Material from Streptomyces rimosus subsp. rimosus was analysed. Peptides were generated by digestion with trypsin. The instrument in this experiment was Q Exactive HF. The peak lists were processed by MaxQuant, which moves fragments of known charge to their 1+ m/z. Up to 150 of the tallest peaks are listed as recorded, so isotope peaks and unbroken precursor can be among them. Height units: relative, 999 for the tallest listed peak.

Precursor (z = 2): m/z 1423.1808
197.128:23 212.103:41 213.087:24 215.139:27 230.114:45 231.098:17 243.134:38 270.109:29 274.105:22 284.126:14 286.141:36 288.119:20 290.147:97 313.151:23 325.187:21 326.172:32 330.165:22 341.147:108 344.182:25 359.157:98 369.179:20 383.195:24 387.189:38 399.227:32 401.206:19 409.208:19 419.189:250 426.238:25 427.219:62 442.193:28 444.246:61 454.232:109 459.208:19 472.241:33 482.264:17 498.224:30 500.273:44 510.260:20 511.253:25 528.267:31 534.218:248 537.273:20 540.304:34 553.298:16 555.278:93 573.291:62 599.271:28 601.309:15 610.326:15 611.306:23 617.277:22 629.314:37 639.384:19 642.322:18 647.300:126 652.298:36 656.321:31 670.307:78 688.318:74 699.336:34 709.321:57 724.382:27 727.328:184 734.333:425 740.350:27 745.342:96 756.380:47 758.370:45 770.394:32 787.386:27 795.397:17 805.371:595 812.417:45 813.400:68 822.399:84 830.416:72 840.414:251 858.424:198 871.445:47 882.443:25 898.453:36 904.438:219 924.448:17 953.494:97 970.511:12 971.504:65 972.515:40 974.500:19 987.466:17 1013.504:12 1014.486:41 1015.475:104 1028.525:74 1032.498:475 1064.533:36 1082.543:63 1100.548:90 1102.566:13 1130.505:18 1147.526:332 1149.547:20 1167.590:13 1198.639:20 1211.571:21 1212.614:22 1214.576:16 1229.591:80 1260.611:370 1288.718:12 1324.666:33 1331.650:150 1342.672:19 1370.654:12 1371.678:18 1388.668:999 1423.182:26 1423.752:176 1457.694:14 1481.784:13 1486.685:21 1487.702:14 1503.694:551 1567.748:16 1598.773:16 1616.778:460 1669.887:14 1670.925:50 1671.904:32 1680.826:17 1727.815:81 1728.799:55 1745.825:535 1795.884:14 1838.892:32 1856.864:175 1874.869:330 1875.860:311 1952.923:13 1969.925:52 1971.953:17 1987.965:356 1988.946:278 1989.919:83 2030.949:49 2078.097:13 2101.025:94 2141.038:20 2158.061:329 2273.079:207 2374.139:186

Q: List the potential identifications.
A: AGTELTDGLLEELDGALDQVASLDEDR 99%

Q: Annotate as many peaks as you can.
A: 197.13 [internal LT-18]; 212.10 [b3-18]; 213.09 [internal TE-18]; 215.14 [internal LT]; 230.11 [b3]; 231.10 [internal TE]; 243.13 [internal EL]; 270.11 [internal GTE-18]; 274.11 [internal TDG]; 286.14 [internal DGL]; 288.12 [internal GTE]; 290.15 [y2]; 326.17 [internal TEL-18]; 330.17 [internal LTD]; 341.15 [b4-18]; 344.18 [internal TEL]; 359.16 [b4]; 387.19 [internal LTDG]; 399.23 [internal DGLL]; 401.21 [internal GTEL]; 419.19 [y3]; 444.25 [a5]; 454.23 [b5-18]; 459.21 [internal ELTD]; 472.24 [b5]; 534.22 [y4]; 555.28 [b6-18]; 573.29 [b6]; 647.30 [y5]; 670.31 [b7-18]; 688.32 [b7]; 727.33 [b8-18]; 734.33 [y6]; 745.34 [b8]; 805.37 [y7]; 840.41 [b9-18]; 858.42 [b9]; 904.44 [y8]; 953.49 [b10-18]; 971.50 [b10]; 972.52 [b10 iso1]; 1014.49 [y9-18]; 1015.48 [y9-17]; 1032.50 [y9]; 1082.54 [b11-18]; 1100.55 [b11]; 1130.51 [y10-17]; 1147.53 [y10]; 1211.57 [b12-18]; 1229.59 [b12]; 1260.61 [y11]; 1324.67 [b13-18]; 1331.65 [y12]; 1342.67 [b13]; 1370.65 [y13-18]; 1388.67 [y13]; 1423.18 [p^2+]; 1457.69 [b14]; 1503.69 [y14]; 1567.75 [b16-18]; 1598.77 [y15-18]; 1616.78 [y15]; 1680.83 [b17-18]; 1727.82 [y16-18]; 1745.83 [y16]; 1856.86 [y17-18]; 1874.87 [y17]; 1875.86 [y17 iso1]; 1969.93 [y18-18]; 1987.97 [y18]; 2101.03 [y19]; 2141.04 [y20-17]; 2158.06 [y20]; 2273.08 [y21]; 2374.14 [y22]